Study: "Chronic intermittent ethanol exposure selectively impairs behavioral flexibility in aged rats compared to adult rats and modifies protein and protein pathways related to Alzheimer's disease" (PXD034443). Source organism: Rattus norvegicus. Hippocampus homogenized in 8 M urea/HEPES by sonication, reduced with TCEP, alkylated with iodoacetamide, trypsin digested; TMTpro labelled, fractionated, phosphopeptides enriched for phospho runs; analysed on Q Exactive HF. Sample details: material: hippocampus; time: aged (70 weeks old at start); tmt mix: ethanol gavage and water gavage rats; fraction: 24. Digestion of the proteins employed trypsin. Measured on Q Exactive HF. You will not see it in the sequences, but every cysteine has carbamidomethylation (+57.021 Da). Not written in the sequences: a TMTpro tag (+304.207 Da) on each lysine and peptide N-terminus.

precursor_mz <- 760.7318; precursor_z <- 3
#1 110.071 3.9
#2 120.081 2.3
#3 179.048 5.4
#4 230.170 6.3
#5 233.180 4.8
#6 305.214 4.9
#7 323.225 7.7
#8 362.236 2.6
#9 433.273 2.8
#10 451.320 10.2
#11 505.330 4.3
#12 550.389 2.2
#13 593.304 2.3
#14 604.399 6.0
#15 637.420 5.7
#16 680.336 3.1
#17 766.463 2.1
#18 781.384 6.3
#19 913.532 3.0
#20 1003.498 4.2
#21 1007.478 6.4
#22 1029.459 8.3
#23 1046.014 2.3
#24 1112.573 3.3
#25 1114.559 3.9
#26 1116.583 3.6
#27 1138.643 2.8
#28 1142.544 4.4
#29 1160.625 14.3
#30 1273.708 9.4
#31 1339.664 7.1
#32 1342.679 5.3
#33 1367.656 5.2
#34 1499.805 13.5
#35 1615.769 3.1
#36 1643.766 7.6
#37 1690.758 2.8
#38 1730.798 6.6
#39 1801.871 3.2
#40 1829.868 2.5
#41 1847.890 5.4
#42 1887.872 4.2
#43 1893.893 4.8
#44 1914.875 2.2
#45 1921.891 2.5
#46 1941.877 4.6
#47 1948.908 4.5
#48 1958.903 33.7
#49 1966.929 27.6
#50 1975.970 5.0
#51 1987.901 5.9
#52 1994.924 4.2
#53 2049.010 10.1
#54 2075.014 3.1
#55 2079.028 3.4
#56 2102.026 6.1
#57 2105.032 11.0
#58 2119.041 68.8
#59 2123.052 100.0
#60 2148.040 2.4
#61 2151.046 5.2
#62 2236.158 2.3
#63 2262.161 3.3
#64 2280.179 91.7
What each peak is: 451.320 -> y1 +K, 550.389 -> y2 +V, 637.420 -> y3 +S, 766.463 -> y4 +E, 913.532 -> y5 +F, 1138.643 -> y7 +PQ, 1499.805 -> y10 +PE[Cation:Na]L, 362.236 -> b1 +G, 433.273 -> b2 +A, 593.304 -> b3 +C, 680.336 -> b4 +S, 781.384 -> b5 +T, 1029.459 -> b7 +PE[Cation:Na], 1142.544 -> b8 +L, 1367.656 -> b10 +PQ, 1643.766 -> b12 +FE, 1730.798 -> b13 +S, 1829.868 -> b14 +V, 1339.664 -> a10, 1615.769 -> a12, 1801.871 -> a14, 2280.179 -> parent, 120.081 -> imm F, 305.214 -> intact tag
Candidates:
1. GACSTPELPQFESVK, carrying a sodium ion in place of a proton (+21.982 Da) at an undetermined site	90%
From protein: Band 4.1-like protein 1 (Epb41l1, Q9WTP0); Residues: 681-695; Protein's organism: Rattus norvegicus